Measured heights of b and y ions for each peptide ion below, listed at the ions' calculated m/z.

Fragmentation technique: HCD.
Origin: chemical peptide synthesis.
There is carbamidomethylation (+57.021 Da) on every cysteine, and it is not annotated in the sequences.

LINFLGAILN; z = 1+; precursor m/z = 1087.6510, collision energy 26
133.061 1 y(1)
227.175 7 b(2)
246.145 9 y(2)
341.218 26 b(3)
359.229 2 y(3)
430.266 1 y(4)
487.287 4 y(5)
488.287 61 b(4)
600.372 8 y(6)
601.371 23 b(5)
658.392 14 b(6)
729.429 100 b(7)
747.440 4 y(7)
842.513 48 b(8)
861.483 2 y(8)
955.598 9 b(9)

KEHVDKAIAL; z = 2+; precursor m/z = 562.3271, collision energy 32
132.102 39 y(1)
203.139 80 y(2)
258.145 17 b(2)
316.223 6 y(3)
369.201 19 b(6)^2
395.204 22 b(3)
404.719 64 b(7)^2
433.758 66 y(8)^2
461.261 100 b(8)^2
494.272 35 b(4)
496.780 88 b(9)^2
498.280 13 y(9)^2
515.355 9 y(5)
609.299 38 b(5)
630.382 18 y(6)
729.451 19 y(7)
737.394 28 b(6)
808.431 79 b(7)
866.509 31 y(8)
921.515 55 b(8)
992.552 11 b(9)
995.552 43 y(9)

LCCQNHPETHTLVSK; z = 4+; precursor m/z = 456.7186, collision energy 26
147.113 6 y(1)
234.145 10 y(2)
274.122 16 b(2)
274.176 3 y(5)^2
333.213 7 y(3)
337.854 3 y(9)^3
342.706 2 y(6)^2
383.540 1 y(10)^3
393.229 7 y(7)^2
407.160 4 b(6)^2
421.554 2 y(11)^3
426.510 2 b(10)^3
446.297 6 y(4)
460.192 4 b(11)^3
464.241 2 y(12)^3
497.887 1 b(12)^3
506.277 30 y(9)^2
517.584 72 y(13)^3
520.208 2 b(8)^2
530.910 2 b(13)^3
547.345 8 y(5)
559.921 6 b(14)^3
570.928 100 y(14)^3
574.807 4 y(10)^2
631.828 6 y(11)^2
639.261 3 b(10)^2
684.404 2 y(6)
689.785 5 b(11)^2
695.857 5 y(12)^2
746.327 1 b(12)^2
775.873 4 y(13)^2
785.452 3 y(7)
813.313 1 b(6)
914.494 1 y(8)
1011.547 3 y(9)

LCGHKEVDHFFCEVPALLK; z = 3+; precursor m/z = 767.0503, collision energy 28
147.113 41 y(1)
260.197 34 y(2)
274.122 21 b(2)
373.281 9 y(3)
468.202 16 b(4)
538.751 62 b(9)^2
541.371 49 y(5)
612.285 93 b(10)^2
640.439 16 y(6)
680.858 29 y(11)^2
685.819 69 b(11)^2
725.340 9 b(6)
738.371 17 y(12)^2
765.834 15 b(12)^2
769.482 23 y(7)
830.356 48 b(13)^2
852.427 14 y(14)^2
879.890 100 b(14)^2
916.474 26 y(15)^2
928.416 10 b(15)^2
929.512 49 y(8)
939.435 19 b(8)
963.935 56 b(16)^2
1013.514 47 y(17)^2
1020.477 49 b(17)^2
1076.581 76 y(9)
1077.019 13 b(18)^2
1223.649 22 y(10)

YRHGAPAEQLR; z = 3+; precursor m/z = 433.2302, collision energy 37
175.119 29 y(1)
229.119 56 b(3)^2
257.630 43 b(4)^2
288.203 9 y(2)
293.148 13 b(5)^2
320.172 20 b(2)
341.675 8 b(6)^2
357.201 16 y(6)^2
377.193 2 b(7)^2
416.262 28 y(3)
457.231 5 b(3)
514.252 34 b(4)
545.304 57 y(4)
567.810 1 y(10)^2
585.289 62 b(5)
616.341 100 y(5)
713.394 61 y(6)
753.379 2 b(7)
784.431 2 y(7)
841.453 2 y(8)
882.422 1 b(8)

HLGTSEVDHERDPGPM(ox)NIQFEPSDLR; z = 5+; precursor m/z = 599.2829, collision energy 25
175.119 3 y(1)
251.150 7 b(2)
288.203 14 y(2)
294.161 31 y(5)^2
403.230 2 y(3)
432.217 1 y(7)^2
490.262 6 y(4)
510.903 2 b(14)^3
543.253 1 b(15)^3
553.249 1 b(10)^2
587.315 100 y(5)
592.265 10 b(16)^3
625.294 1 b(6)
630.280 56 b(17)^3
667.974 39 b(18)^3
688.813 8 b(12)^2
710.660 77 b(19)^3
716.357 8 y(6)
759.683 19 b(20)^3
760.364 17 y(13)^2
765.850 1 b(14)^2
802.698 8 b(21)^3
839.389 1 b(8)
863.426 16 y(7)
887.894 2 b(16)^2
944.916 4 b(17)^2
976.448 1 b(9)
991.484 2 y(8)
1001.458 4 b(18)^2
1065.487 3 b(19)^2

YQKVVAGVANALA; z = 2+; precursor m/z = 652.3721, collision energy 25
203.139 32 y(2)
274.176 5 y(3)
292.129 16 b(2)
388.219 3 y(4)
458.766 7 b(9)^2
459.256 13 y(5)
515.788 45 b(10)^2
519.293 13 b(4)
551.306 100 b(11)^2
558.325 16 y(6)
615.346 8 y(7)
618.361 18 b(5)
686.383 12 y(8)
689.398 14 b(6)
746.420 9 b(7)
845.488 27 b(8)
916.525 13 b(9)
1012.615 6 y(11)
1030.568 9 b(10)
1101.605 32 b(11)

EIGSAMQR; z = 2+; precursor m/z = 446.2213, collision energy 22
175.119 10 y(1)
243.134 6 b(2)
296.647 5 y(5)^2
300.155 4 b(3)
303.178 24 y(2)
325.158 26 y(6)^2
381.700 3 y(7)^2
434.218 41 y(3)
505.255 43 y(4)
592.287 12 y(5)
649.309 100 y(6)

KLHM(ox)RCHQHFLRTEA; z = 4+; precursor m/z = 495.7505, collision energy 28
368.703 17 y(6)^2
415.534 28 b(9)^3
437.233 17 y(7)^2
464.557 12 b(10)^3
476.246 21 y(4)
534.586 8 y(12)^3
554.269 23 b(8)^2
580.272 82 y(13)^3
589.330 45 y(5)
617.967 100 y(14)^3
622.798 44 b(9)^2
736.399 43 y(6)